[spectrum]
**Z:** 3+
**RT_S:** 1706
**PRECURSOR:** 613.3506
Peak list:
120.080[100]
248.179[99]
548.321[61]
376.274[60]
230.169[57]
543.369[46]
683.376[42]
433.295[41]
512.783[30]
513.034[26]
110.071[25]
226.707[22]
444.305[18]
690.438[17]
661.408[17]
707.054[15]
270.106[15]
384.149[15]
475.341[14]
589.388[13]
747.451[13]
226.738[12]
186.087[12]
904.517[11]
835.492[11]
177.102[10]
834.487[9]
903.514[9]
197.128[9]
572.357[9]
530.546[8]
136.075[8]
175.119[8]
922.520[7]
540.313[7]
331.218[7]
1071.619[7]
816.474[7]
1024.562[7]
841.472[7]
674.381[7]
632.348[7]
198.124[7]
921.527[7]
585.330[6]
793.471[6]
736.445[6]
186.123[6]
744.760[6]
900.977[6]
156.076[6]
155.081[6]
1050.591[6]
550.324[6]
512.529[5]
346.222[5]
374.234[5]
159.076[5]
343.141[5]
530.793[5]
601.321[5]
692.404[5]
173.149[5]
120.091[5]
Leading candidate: [+229.1629]-TIVFGSSAGQIN[+0.9840]GK[+229.1629]
Probability: 99%
Modifications: a TMT 6/10/11-plex tag on the N-terminus, deamidation on N12 and a TMT 6/10/11-plex tag on K14
Elemental formula: C76[13C]8H138N18[15N]2O25
Monoisotopic mass: 1837.0351 Da
Intensity explained: 45%
Bonds covered: 11 of 13
Stretches of unproven order: A8-Q10
Peak annotations: Imm-F 120.080, y3 548.321, y1 376.274, cleaved tag 230.169, b3 543.369, y2 433.295, b2 444.305, b4 690.438, y4 661.408, b5 747.451, b6 834.487, b7-18 903.514, b7 M+1 922.520, b1 331.218, b6-18 816.474, b7 921.527

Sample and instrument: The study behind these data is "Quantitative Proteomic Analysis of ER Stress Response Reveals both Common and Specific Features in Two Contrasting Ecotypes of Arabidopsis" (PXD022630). The sample was sourced from Arabidopsis thaliana. Recorded for this sample: material: whole seedlings. The digestion used trypsin. Note that the data were acquired on Q Exactive with HCD fragmentation.